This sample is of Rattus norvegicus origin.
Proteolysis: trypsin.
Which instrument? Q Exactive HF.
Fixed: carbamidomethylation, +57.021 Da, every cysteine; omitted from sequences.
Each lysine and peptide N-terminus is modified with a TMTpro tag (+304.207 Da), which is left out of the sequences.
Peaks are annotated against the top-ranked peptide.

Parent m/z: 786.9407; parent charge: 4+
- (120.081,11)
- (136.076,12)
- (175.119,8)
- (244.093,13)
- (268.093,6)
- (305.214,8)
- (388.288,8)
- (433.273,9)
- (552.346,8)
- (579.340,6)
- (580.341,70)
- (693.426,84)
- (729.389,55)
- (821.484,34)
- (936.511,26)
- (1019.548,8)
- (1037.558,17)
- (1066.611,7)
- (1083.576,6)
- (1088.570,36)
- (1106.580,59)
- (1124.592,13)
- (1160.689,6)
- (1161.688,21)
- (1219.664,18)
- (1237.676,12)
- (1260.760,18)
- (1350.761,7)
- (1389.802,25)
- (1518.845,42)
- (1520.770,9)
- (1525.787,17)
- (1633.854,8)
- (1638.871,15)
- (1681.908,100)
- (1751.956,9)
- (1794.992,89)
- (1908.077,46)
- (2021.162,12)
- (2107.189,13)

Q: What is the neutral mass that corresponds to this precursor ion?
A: Subtract 1.00728 from the m/z and multiply the result by 4: 3143.734 Da.

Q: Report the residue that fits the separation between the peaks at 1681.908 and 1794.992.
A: Spacing 113.084 -> leucine or isoleucine (L/I), residue mass 113.084.

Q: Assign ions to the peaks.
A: [(175.119, "y1"), (729.389, "y6"), (1161.688, "y7"), (1260.760, "y8"), (1389.802, "y9"), (1518.845, "y10"), (1681.908, "y11"), (1794.992, "y12"), (1908.077, "y13"), (2021.162, "y14"), (433.273, "b2"), (580.341, "b3"), (693.426, "b4"), (821.484, "b5"), (936.511, "b6"), (1037.558, "b7"), (1124.592, "b8"), (1237.676, "b9"), (1350.761, "b10"), (1019.548, "b7-18"), (1106.580, "b8-18"), (1219.664, "b9-18"), (552.346, "a3"), (244.093, "int QD"), (120.081, "imm(F)"), (136.076, "imm(Y)"), (305.214, "intact tag")]

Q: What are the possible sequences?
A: AGFIQDTSLILYEEVKPNLTER - near certain

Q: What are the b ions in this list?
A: b2, b3, b4, b5, b6, b7, b8, b9 and b10.

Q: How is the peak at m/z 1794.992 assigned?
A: For m/z 1794.992, the assignment is y12: the last 12 residues (LYEEVKPNLTER), charge 1+.

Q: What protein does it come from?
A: Ubiquitin carboxyl-terminal hydrolase 7 (Usp7, Q4VSI4), residues 725 to 746.